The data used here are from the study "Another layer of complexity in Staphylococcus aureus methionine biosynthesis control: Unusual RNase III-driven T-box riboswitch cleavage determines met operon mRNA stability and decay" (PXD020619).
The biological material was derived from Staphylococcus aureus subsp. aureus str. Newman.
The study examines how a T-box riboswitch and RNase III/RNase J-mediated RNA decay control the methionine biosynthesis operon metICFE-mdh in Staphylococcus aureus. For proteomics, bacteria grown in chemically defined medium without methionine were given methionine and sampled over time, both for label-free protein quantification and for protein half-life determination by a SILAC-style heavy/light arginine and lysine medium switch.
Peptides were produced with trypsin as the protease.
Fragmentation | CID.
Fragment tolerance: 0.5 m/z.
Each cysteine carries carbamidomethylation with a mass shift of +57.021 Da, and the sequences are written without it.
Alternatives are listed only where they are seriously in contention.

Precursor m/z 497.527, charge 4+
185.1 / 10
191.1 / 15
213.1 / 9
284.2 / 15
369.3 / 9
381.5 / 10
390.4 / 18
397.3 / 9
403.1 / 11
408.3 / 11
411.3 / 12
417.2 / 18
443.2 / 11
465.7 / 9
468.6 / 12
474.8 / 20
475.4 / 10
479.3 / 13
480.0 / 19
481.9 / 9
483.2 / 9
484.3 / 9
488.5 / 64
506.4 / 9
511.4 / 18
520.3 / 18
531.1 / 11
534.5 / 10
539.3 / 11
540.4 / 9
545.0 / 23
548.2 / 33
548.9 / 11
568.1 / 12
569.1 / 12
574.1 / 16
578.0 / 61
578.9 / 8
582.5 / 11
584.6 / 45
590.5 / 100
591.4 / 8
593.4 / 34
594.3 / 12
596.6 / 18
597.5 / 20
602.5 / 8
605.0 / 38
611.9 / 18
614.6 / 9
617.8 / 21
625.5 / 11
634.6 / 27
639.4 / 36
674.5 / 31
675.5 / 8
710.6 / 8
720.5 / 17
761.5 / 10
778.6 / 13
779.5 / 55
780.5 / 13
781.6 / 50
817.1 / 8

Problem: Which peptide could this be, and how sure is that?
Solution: AFK(+8)NDK(+8)IDFIWSHTLK(+8) (confidence 0.99)

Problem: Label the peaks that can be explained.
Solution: {"y3+": 369.3, "y4+": 506.4, "y5+": 593.4, "y6+": 779.5, "y9++": 578.0, "y10++": 634.6, "y13++": 817.1, "y14+++": 590.5, "y15+++": 639.4, "b5+": 584.6, "b6+": 720.5, "b8++": 474.8, "b9++": 548.2, "b10++": 605.0, "y6-H2O+": 761.5, "a2+": 191.1, "y5+ isotope": 594.3, "y6+ isotope": 780.5}